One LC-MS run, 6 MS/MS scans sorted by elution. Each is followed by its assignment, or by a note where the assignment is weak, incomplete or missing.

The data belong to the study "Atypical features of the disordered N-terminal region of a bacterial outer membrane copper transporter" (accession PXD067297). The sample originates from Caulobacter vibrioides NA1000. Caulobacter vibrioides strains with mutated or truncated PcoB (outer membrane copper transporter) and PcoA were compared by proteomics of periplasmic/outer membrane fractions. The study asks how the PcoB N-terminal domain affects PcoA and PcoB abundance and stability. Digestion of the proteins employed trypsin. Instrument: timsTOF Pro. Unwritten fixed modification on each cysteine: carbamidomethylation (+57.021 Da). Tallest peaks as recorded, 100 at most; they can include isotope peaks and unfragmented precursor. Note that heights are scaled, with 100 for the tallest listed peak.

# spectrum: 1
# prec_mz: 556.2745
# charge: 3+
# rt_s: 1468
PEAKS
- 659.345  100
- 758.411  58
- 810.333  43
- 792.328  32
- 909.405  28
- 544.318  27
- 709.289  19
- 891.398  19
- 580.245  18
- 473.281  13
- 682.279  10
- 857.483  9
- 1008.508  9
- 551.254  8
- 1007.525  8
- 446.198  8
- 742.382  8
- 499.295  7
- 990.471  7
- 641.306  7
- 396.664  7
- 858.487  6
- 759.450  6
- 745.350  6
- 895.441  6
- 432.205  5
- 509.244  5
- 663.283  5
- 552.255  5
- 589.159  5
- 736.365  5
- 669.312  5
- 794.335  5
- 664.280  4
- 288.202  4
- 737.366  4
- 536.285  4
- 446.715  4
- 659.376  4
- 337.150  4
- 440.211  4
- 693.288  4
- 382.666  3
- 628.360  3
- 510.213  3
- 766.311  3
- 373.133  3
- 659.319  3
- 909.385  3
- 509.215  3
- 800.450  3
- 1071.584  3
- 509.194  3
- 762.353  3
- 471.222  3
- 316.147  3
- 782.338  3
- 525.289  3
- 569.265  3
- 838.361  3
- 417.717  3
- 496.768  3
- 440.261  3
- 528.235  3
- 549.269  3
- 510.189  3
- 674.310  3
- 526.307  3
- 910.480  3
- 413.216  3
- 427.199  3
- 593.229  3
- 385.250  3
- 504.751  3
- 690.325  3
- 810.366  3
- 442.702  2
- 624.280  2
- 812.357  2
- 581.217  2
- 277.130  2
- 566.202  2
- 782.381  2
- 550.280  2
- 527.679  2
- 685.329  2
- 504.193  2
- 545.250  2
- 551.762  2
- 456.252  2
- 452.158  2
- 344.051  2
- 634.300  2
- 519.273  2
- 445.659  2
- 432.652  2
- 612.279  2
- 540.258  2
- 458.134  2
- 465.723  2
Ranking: {"GAAHDGAQ(deam)TVVDANALR": 0.99}
Formula: C68H111N23O26
Precursor error: -3.2 ppm
Matched intensity: 59%
Bond coverage: 9 of 16
Order not shown by the fragments: G1-G6, N14-A15, L16-R17
Ions assigned: 288.202: y2, 473.281: y4, 544.318: y5, 659.345: y6, 758.411: y7, 857.483: y8, 509.215: b6, 580.245: b7, 709.289: b8, 810.333: b9, 909.405: b10, 456.252: y4-NH3, 792.328: b9-H2O, 396.664: b9-H2O^2, 891.398: b10-H2O, 446.198: b10-H2O^2, 990.471: b11-H2O, 552.255: a7, 782.338: a9, 373.133: internal DGAQ(deam), 858.487: y8 M+1

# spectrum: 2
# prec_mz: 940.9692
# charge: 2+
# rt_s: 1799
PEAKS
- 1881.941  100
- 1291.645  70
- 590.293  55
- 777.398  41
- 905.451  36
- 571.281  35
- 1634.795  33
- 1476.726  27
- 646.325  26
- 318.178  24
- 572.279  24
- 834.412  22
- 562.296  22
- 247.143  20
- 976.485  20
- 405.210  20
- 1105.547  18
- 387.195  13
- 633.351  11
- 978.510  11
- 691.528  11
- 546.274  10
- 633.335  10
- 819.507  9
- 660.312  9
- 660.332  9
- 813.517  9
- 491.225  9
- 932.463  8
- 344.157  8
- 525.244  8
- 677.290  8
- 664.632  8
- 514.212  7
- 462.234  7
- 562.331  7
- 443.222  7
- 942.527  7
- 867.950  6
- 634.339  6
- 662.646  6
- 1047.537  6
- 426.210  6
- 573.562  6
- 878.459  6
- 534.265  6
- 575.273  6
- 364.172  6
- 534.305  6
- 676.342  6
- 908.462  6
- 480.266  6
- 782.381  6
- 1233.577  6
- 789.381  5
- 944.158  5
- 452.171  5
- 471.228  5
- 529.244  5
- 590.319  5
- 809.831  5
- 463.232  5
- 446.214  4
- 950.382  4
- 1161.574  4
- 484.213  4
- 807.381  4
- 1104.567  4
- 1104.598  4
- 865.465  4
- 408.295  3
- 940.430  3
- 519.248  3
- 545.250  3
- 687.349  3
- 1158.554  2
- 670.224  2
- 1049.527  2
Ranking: {"FVASGQPFAAQGSGVAMQK": 0.99}
Formula: C83H129N23O25S
Precursor error: -0.6 ppm
Matched intensity: 52%
Bond coverage: 12 of 18
Order not shown by the fragments: F1-V2, G14-K19
Ions assigned: 633.335: y6, 777.398: y8, 1047.537: y11, 1291.645: y13, 646.325: y13^2, 1476.726: y15, 782.381: y16^2, 1634.795: y17, 247.143: b2, 318.178: b3, 405.210: b4, 462.234: b5, 590.293: b6, 687.349: b7, 834.412: b8, 905.451: b9, 976.485: b10, 1161.574: b12, 562.296: a6, 932.463: prec-NH3^2, 344.157: internal ASGQ, 572.279: internal PFAAQG, 634.339: y6 M+1

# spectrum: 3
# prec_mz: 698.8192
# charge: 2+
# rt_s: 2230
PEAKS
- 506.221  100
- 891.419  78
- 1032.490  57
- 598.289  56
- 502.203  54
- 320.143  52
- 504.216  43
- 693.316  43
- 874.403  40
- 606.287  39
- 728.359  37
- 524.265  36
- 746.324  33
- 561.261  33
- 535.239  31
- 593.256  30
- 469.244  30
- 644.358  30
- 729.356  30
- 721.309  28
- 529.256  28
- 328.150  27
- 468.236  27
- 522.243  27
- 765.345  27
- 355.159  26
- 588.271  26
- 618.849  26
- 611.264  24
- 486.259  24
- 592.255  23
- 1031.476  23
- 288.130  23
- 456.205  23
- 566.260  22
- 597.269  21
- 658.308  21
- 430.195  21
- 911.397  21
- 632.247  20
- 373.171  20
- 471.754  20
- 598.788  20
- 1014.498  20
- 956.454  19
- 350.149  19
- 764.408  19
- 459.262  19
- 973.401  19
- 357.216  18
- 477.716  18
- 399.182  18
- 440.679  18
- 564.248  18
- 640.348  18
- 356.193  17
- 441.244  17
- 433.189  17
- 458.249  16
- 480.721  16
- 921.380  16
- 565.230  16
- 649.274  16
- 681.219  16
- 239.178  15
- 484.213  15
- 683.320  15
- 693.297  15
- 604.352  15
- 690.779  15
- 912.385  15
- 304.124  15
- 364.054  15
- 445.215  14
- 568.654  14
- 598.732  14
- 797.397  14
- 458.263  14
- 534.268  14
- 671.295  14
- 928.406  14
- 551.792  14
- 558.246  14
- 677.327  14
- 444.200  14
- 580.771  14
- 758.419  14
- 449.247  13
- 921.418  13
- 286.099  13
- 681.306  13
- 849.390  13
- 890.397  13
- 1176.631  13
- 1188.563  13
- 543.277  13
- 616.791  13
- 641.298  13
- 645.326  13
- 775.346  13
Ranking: {"AVDSLGGQYWTAE": 0.99}
Formula: C62H89N15O22
Precursor error: -4.9 ppm
Matched intensity: 21%
Bond coverage: 6 of 12
Order not shown by the fragments: A1-S4, G7-Q8, T11-E13
Ions assigned: 320.143: y3, 506.221: y4, 911.397: y8, 373.171: b4, 486.259: b5, 543.277: b6, 728.359: b8, 891.419: b9, 355.159: b4-H2O, 468.236: b5-H2O, 874.403: b9-NH3, 458.263: a5, 729.356: b8 M+1

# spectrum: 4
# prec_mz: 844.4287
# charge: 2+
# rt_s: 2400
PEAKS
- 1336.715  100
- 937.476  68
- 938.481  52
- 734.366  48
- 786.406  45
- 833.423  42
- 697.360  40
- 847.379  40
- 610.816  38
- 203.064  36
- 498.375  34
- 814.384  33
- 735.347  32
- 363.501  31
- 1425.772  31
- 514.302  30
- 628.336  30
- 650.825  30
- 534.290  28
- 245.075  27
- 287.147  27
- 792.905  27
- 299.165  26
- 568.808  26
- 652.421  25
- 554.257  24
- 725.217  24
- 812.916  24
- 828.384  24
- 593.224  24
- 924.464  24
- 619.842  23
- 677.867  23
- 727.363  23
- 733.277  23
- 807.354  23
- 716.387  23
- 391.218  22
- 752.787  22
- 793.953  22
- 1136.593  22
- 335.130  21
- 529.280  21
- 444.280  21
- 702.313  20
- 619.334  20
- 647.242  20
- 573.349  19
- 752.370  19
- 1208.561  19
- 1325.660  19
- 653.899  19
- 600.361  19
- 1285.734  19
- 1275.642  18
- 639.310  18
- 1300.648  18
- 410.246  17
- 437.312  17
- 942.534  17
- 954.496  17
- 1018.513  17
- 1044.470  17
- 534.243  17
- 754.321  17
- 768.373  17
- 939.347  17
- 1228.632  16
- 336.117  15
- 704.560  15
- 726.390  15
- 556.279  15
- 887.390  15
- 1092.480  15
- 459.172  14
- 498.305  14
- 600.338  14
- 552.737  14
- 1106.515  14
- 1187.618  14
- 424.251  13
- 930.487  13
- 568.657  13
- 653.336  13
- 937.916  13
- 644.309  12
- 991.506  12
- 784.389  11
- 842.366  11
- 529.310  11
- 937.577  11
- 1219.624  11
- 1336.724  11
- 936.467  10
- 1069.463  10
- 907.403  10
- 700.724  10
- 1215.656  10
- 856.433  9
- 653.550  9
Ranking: {"INANIGNSAVLSTVADE": 0.65}
Ions assigned: 534.243: y5, 734.366: y7, 833.423: y8, 991.506: y10, 1275.642: y13, 299.165: b3, 697.360: b7, 784.389: b8, 954.496: b10, 1425.772: b15, 245.075: y2-H2O, 937.476: b10-NH3, 1136.593: b12-H2O, 1336.724: b14-H2O, 938.481: b10-NH3 M+1

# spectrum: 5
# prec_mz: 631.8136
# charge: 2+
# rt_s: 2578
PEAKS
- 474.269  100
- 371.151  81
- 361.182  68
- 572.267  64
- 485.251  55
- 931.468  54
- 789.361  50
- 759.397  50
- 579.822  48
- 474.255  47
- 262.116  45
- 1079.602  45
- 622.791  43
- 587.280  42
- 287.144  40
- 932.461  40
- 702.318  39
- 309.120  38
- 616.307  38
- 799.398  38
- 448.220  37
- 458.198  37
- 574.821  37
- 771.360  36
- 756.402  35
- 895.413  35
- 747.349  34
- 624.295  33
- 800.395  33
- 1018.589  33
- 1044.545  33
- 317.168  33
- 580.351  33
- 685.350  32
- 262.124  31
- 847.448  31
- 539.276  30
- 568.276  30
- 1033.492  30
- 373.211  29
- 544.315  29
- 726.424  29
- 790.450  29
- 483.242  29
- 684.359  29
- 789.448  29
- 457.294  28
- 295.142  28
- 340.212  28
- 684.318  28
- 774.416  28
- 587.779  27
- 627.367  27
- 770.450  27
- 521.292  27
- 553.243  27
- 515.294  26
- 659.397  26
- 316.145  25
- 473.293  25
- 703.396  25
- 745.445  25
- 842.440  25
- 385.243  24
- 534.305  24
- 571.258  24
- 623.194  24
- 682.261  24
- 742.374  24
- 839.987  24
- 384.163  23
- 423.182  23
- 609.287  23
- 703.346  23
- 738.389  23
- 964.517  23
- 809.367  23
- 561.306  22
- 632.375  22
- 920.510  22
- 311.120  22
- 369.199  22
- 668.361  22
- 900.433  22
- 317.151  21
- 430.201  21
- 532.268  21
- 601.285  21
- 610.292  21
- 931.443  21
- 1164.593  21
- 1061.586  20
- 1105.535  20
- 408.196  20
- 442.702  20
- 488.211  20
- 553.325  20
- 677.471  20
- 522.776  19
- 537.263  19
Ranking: {"VFNLSPTGDLAE": 0.99}
Formula: C56H87N13O20
Precursor error: -5.1 ppm
Matched intensity: 17%
Bond coverage: 6 of 11
Order not shown by the fragments: V1-N3, P6-T7, G8-D9, A11-E12
Ions assigned: 702.318: y7, 789.361: y8, 361.182: b3, 474.269: b4, 561.306: b5, 759.397: b7, 931.443: b9, 1044.545: b10, 684.318: y7-H2O, 771.360: y8-H2O, 742.374: b7-NH3, 799.398: b8-NH3, 800.395: b8-NH3 M+1

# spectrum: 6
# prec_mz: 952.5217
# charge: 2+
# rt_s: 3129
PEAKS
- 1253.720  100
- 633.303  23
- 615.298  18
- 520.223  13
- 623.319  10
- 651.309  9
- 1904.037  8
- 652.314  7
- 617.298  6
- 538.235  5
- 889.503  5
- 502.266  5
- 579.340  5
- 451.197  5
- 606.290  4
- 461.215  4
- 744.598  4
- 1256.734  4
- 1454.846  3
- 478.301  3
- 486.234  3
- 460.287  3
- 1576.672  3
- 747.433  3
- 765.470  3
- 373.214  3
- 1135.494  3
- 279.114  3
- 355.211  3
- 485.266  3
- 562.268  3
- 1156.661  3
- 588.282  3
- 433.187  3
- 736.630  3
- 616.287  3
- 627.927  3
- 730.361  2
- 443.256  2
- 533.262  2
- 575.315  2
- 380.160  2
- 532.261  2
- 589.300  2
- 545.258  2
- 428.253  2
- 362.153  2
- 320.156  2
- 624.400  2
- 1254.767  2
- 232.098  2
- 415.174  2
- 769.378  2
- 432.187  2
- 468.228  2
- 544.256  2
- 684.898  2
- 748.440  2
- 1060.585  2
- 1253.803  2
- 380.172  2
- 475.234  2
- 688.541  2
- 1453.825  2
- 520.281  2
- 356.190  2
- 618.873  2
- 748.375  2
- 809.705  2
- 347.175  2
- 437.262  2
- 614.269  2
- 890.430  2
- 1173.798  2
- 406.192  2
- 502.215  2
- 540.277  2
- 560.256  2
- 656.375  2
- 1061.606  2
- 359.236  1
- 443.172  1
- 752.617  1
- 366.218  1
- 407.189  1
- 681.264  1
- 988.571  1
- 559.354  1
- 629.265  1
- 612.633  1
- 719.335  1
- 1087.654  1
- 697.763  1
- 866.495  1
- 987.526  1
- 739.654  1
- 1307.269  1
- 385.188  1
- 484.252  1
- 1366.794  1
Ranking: {"MFTASLPPAVAASTVTALR": 0.99}
Formula: C85H142N22O25S
Precursor error: +2.7 ppm
Matched intensity: 55%
Bond coverage: 12 of 18
Order not shown by the fragments: M1-F2, P8-A9, S13-T14, A17-R19
Ions assigned: 359.236: y3, 460.287: y4, 559.354: y5, 747.433: y7, 889.503: y9, 988.571: y10, 1156.661: y12, 1253.720: y13, 1366.794: y14, 1453.825: y15, 279.114: b2, 380.160: b3, 451.197: b4, 538.235: b5, 651.309: b6, 748.375: b7, 443.256: y4-NH3, 362.153: b3-H2O, 433.187: b4-H2O, 520.223: b5-H2O, 633.303: b6-H2O, 730.361: b7-H2O, 623.319: a6, 320.156: internal FTA, 407.189: internal FTAS, 652.314: b6 M+1, 748.440: y7 M+1